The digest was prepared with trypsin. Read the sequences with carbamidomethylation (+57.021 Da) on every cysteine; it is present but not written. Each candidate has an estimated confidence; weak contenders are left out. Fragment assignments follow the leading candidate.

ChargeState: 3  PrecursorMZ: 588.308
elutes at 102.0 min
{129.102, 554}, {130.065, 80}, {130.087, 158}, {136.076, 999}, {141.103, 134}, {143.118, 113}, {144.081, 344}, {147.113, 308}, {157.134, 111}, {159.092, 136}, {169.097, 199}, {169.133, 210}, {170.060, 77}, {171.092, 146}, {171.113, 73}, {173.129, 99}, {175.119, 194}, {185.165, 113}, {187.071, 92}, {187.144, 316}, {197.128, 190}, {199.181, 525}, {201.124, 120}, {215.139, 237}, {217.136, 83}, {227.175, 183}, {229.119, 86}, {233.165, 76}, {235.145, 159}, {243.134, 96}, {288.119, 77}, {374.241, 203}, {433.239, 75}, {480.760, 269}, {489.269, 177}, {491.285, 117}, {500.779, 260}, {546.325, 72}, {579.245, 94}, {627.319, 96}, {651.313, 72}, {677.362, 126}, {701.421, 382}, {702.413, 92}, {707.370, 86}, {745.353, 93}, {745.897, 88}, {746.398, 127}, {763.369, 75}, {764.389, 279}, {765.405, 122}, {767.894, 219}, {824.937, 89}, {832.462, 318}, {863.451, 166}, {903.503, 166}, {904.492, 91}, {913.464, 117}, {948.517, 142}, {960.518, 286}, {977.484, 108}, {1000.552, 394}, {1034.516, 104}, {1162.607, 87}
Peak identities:
m/z 147.113: y1
m/z 374.241: y4
m/z 489.269: y5
m/z 701.421: y7
m/z 832.462: y8
m/z 903.503: y9
m/z 1000.552: y10
m/z 500.779: y10(2+)
m/z 579.245: b6
m/z 763.369: b8
m/z 129.102: y1-H2O
m/z 130.087: y1-NH3
m/z 677.362: y14-NH3(2+)
m/z 745.353: b8-H2O
m/z 288.119: TGE internal
m/z 627.319: PAMLVD internal
m/z 136.076: imm Y
First choice: GAYTGEIAPAMLVDAGVK, highly likely, 90%
Mods: none | Calculated mass: 1761.8971 Da | Intensity explained: 39% | Neutral mass: 1761.902 Da